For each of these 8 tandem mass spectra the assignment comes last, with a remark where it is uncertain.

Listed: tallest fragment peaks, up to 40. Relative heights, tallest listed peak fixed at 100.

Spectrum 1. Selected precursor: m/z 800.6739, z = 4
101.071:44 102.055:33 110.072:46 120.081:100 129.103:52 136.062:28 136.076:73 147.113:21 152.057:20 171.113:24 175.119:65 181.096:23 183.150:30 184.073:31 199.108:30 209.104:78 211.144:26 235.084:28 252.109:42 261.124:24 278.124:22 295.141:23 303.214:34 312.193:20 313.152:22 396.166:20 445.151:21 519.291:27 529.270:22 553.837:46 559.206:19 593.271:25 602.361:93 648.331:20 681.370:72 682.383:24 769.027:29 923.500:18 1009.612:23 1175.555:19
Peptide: SAQSS[Phospho]PKLPAQPTNPLTPTPPPVAAEKPAVK
Confidence: 0.35
Other contenders: S[Phospho]AQSSPKLPAQPTNPLTPTPPPVAAEKPAVK [0.15]; SAQS[Phospho]SPKLPAQPTNPLTPTPPPVAAEKPAVK [0.10]
These differ only in where the modification sits.
Assignments (best match): 602.361 -> y12²⁺; 129.103 -> y1-H2O; 553.837 -> y11²⁺; 101.071 -> Imm-Q; 102.055 -> Imm-E; 1009.612 -> y10; 147.113 -> y1; 1175.555 -> b11

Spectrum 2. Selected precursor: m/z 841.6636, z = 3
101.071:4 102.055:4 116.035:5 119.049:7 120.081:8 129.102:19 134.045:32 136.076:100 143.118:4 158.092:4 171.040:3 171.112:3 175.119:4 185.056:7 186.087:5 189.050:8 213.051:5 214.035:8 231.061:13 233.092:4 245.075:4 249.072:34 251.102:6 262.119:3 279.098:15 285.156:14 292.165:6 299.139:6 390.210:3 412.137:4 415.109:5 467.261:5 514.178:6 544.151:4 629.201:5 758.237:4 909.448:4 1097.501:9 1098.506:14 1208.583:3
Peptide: YKVNFEQLADVS[Phospho]DDDEYYDD
Confidence: 0.80
Other contenders: YKVNFEQLADVSDDDEY[Phospho]YDD [0.10]
These differ only in where the modification sits.
Protein's organism: Neurospora crassa
Assignments (best match): 136.076 -> Imm-Y; 249.072 -> y2; 134.045 -> y1; 279.098 -> internal YD; 231.061 -> y2-H2O; 120.081 -> Imm-F; 251.102 -> internal YD-CO; 292.165 -> b2; 116.035 -> y1-H2O; 101.071 -> Imm-Q; 909.448 -> b7; 412.137 -> y3; 245.075 -> internal DE; 102.055 -> Imm-E; 262.119 -> internal NF; 1208.583 -> b10

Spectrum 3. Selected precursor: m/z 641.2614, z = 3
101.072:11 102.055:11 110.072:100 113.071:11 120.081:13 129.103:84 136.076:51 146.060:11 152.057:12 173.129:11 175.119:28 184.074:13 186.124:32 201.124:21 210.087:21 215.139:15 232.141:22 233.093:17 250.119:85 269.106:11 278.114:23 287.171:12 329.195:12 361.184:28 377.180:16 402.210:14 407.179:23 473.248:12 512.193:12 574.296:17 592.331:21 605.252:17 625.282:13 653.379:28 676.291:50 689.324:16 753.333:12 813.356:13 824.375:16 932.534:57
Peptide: ASSIEHGS[Phospho]PYHAEDEGR
Confidence: 0.55
Other contenders: AS[Phospho]SIEHGSPYHAEDEGR [0.15]; ASS[Phospho]IEHGSPYHAEDEGR [0.10]
These differ only in where the modification sits.
Protein's organism: Neurospora crassa
Assignments (best match): 110.072 -> Imm-H; 136.076 -> Imm-Y; 676.291 -> y6; 175.119 -> y1; 361.184 -> y3; 407.179 -> y7²⁺; 232.141 -> y2; 605.252 -> y5; 813.356 -> y7; 102.055 -> Imm-E

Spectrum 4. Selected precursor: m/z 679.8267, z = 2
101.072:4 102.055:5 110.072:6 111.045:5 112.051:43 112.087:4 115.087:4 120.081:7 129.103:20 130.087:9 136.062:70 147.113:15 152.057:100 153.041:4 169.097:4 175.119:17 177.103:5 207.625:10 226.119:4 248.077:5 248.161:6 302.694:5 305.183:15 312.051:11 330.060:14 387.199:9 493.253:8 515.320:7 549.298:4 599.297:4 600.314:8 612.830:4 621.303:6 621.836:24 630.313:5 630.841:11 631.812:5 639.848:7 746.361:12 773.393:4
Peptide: [Gln->pyro-Glu]-QPQRPSS[Phospho]PLGTK
Confidence: 0.75
Other contenders: [Gln->pyro-Glu]-QPQRPS[Phospho]SPLGTK [0.15]
These differ only in where the modification sits.
Protein's organism: Neurospora crassa
Assignments (best match): 129.103 -> y1-H2O; 305.183 -> y3; 147.113 -> y1; 746.361 -> b7-H3PO4; 630.841 -> p-H3PO4²⁺; 130.087 -> y1-NH3; 493.253 -> b4; 515.320 -> y5; 248.161 -> y2; 112.087 -> Imm-R-NH3; 101.072 -> Imm-Q

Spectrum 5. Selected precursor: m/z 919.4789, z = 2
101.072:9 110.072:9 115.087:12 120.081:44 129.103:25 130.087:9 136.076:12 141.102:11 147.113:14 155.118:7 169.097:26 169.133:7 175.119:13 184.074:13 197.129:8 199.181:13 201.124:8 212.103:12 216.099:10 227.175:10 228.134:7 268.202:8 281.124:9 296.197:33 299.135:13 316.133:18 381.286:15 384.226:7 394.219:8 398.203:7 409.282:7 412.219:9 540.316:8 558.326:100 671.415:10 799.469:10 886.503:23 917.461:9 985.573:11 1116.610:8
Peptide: ILS[Phospho]LSQMVSGALPGGSIK
Confidence: 0.65
Other contenders: ILSLS[Phospho]QMVSGALPGGSIK [0.30]
These differ only in where the modification sits.
Protein's organism: Neurospora crassa
Assignments (best match): 558.326 -> y6; 296.197 -> b3-H3PO4; 129.103 -> y1-H2O; 886.503 -> y10; 147.113 -> y1; 199.181 -> a2; 299.135 -> internal PGGS; 212.103 -> internal PGG; 985.573 -> y11; 671.415 -> y7; 799.469 -> y9; 227.175 -> b2; 216.099 -> internal SQ; 101.072 -> Imm-Q; 130.087 -> y1-NH3; 412.219 -> internal PGGSI; 201.124 -> internal LS; 540.316 -> y6-H2O; 1116.610 -> y12; 409.282 -> b4-H3PO4

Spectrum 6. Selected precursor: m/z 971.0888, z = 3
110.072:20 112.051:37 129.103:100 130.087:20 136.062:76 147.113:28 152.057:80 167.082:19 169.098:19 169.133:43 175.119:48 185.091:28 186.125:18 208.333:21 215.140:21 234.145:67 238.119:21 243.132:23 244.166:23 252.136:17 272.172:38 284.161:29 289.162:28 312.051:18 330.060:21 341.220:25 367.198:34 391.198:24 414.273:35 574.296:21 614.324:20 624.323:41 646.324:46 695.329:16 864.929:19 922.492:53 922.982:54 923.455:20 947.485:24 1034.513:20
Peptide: IEEGKGS[Phospho]EGVDEGEAVGDVGRDPEADSK
Confidence: 0.60
Assignments: 129.103 -> y1-H2O; 234.145 -> y2; 147.113 -> y1; 243.132 -> b2; 215.140 -> a2; 130.087 -> y1-NH3; 614.324 -> b6

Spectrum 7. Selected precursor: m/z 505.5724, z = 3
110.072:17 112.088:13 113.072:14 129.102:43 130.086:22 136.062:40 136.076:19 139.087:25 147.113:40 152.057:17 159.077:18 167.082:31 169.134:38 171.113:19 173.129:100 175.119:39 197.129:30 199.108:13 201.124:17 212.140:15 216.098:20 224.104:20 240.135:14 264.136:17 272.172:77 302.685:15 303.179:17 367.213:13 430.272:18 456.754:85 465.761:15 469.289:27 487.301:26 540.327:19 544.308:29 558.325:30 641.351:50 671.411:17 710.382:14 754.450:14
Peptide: TPVT[Phospho]PTS[Phospho]IAPSRK
Confidence: 0.30
Other contenders: T[Phospho]PVT[Phospho]PTSIAPSRK [0.20]; TPVT[Phospho]PT[Phospho]SIAPSRK [0.20]; TPVTPT[Phospho]S[Phospho]IAPSRK [0.05]
These differ only in where the modification sits.
Assignments (best match): 129.102 -> y1-H2O; 147.113 -> y1; 558.325 -> y5; 469.289 -> y4-H2O; 487.301 -> y4; 130.086 -> y1-NH3; 540.327 -> y5-H2O; 171.113 -> a2; 671.411 -> y6; 199.108 -> b2; 112.088 -> Imm-R-NH3

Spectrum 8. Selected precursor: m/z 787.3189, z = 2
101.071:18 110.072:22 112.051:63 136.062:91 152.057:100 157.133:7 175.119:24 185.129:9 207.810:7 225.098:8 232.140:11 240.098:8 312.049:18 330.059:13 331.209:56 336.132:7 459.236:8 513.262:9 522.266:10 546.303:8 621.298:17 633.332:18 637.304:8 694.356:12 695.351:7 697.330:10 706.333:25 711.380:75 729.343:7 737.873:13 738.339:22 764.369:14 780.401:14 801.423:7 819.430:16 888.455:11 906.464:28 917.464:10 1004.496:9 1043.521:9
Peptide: SM[Oxidation]S[Phospho]EHSSVSGGGLSR
Confidence: 0.70
Other contenders: S[Phospho]M[Oxidation]SEHSSVSGGGLSR [0.25]
These differ only in where the modification sits.
Protein's organism: Neurospora crassa
Assignments (best match): 906.464 -> y10; 175.119 -> y1; 110.072 -> Imm-H; 738.339 -> p-H3PO4²⁺; 633.332 -> y7; 621.298 -> y13-H3PO4²⁺; 819.430 -> y9; 888.455 -> y10-H2O; 522.266 -> y11²⁺; 513.262 -> y11-H2O²⁺; 1043.521 -> y11; 546.303 -> y6; 801.423 -> y9-H2O

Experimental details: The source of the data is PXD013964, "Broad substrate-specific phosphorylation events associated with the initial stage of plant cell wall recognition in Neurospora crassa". Sample from Neurospora crassa. Proteolysis: trypsin. Note that the instrument was Q Exactive.